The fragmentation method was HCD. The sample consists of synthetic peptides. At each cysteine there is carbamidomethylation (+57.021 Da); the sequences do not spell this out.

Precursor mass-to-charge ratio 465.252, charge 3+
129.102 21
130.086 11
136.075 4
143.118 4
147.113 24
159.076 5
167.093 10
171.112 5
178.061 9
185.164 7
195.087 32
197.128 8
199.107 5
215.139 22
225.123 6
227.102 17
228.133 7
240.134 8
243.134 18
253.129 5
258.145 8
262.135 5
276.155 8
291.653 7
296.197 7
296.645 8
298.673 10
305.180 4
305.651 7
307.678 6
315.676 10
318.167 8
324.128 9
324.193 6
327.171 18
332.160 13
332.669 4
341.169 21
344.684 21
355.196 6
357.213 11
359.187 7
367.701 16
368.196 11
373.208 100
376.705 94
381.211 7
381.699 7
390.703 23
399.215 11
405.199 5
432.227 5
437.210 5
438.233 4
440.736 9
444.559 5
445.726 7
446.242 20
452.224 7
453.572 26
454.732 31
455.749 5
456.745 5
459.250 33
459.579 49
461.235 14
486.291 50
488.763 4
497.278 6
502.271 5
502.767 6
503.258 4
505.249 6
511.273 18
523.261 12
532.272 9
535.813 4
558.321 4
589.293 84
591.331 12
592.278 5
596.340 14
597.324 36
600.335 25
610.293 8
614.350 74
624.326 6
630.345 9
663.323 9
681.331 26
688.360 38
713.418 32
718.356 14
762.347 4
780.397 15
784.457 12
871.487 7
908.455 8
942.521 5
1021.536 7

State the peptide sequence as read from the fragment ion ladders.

Precursor m/z = 465.252, charge = 3+, neutral mass = 1392.734 Da.

y series, reading in from the C-terminus, initial value water plus a proton (19.018):
y1 147.113: +128.095 = K
y2 276.155: +129.042 = E
y3 373.208: +97.053 = P
y4 486.291: +113.083 = L/I
y5 614.350: +128.059 = Q
y6 713.418: +99.068 = V
y7 784.457: +71.039 = A
y8 871.487: +87.030 = S
y9 942.521: +71.034 = A
The whole peptide (MH+) lies 451.22 above the last y ion, matching residues left unassigned

The b series is read from the N-terminus and starts from a proton (1.007):
b2 195.087: +194.080 = a gap, perhaps G + H
b3 324.128: +129.041 = E
b4 452.224: +128.096 = K
b5 523.261: +71.037 = A
b6 610.293: +87.032 = S
b7 681.331: +71.038 = A
b8 780.397: +99.066 = V
b9 908.455: +128.058 = Q
b10 1021.536: +113.081 = L/I
Going from the last b ion to the whole peptide (MH+ minus water): 354.19 = residues left unassigned

These steps get as far as {194.080}EKASAVQLPEK, leaving the gaps open. Any L could be I.

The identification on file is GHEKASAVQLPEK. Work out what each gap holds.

- GH: calculated 194.080, observed 194.080
The whole peptide comes to 1392.736 Da, against 1392.734 measured.

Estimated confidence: firm
Marked peaks:
373.208  y(3)
614.350  y(5)
486.291  y(4)
459.579  precursor-NH3^3+
597.324  y(5)-NH3
459.250  precursor-H2O^3+
195.087  b(2)
713.418  y(6)
454.732  b(9)^2+
681.331  b(7)
600.335  y(11)^2+
147.113  y(1)
390.703  b(8)^2+
129.102  y(1)-H2O
341.169  b(7)^2+
446.242  y(12)^3+
511.273  b(10)^2+
227.102  PE internal
780.397  b(8)
596.340  y(5)-H2O
332.160  b(7)-H2O^2+
591.331  y(11)-H2O^2+
784.457  y(7)
523.261  b(5)
130.086  y(1)-NH3
357.213  y(6)^2+
298.673  y(5)-H2O^2+
167.093  a(2)
663.323  b(7)-H2O
324.128  b(3)
276.155  y(2)
908.455  b(9)
296.645  b(6)-H2O^2+
258.145  y(2)-H2O
610.293  b(6)
305.651  b(6)^2+
1021.536  b(10)
871.487  y(8)
381.699  b(8)-H2O^2+
228.133  VQ internal
452.224  b(4)
445.726  b(9)-H2O^2+
505.249  b(5)-H2O
624.326  b(12)^2+
355.196  y(3)-H2O
307.678  y(5)^2+
942.521  y(9)
262.135  b(5)^2+
199.107  PE-CO internal
159.076  AS internal
502.271  b(10)-H2O^2+
253.129  b(5)-H2O^2+
592.278  b(6)-H2O
171.112  AV internal
535.813  y(10)^2+
143.118  AV-CO internal